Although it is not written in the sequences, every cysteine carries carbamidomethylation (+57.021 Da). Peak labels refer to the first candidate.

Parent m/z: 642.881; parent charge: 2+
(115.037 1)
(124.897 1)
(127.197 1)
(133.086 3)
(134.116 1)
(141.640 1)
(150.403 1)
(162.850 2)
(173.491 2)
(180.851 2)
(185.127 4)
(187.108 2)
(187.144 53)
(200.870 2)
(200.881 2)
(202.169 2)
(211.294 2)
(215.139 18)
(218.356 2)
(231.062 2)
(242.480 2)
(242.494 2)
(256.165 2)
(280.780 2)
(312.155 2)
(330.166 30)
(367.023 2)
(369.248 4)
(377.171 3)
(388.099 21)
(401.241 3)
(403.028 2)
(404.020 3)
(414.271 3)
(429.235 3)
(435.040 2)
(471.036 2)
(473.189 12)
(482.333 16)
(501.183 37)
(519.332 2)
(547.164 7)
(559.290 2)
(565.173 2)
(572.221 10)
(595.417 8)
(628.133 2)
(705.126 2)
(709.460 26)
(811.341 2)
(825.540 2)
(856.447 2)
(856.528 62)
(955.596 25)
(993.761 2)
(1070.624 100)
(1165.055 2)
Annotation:
y1 +R(+10) 185.127
y2 +A 256.165
y3 +L 369.248
y4 +I 482.333
y5 +I 595.417
y6 +N 709.460
y7 +F 856.528
y8 +V 955.596
y9 +D 1070.624
b2 +TL 215.139
b3 +D 330.166
b4 +V 429.235
b3-H2O 312.155
a2 187.144
a4 401.241
Sequences that fit:
#1 TLDVFNIILAR(+10) | 0.99
Theoretical neutral mass: 1283.7477 Da
Explained intensity: 69%
Bonds covered: 9 of 10
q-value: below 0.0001
From protein: Intermembrane lipid transfer protein VPS13C (VPS13C, Q709C8)
Observed mass: 1283.747 Da

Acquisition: Derived from Homo sapiens. Sample conditions: strain: Jurkat T cells with heavy-labelled Raji B cells; material: PD-1-OST affinity-purified complexes from cell lysate; extract: Strep-Tactin affinity purification. Protease used: trypsin. MS instrument: Orbitrap Fusion Lumos. Fragments with a clear isotope pattern were recalculated as singly charged ions.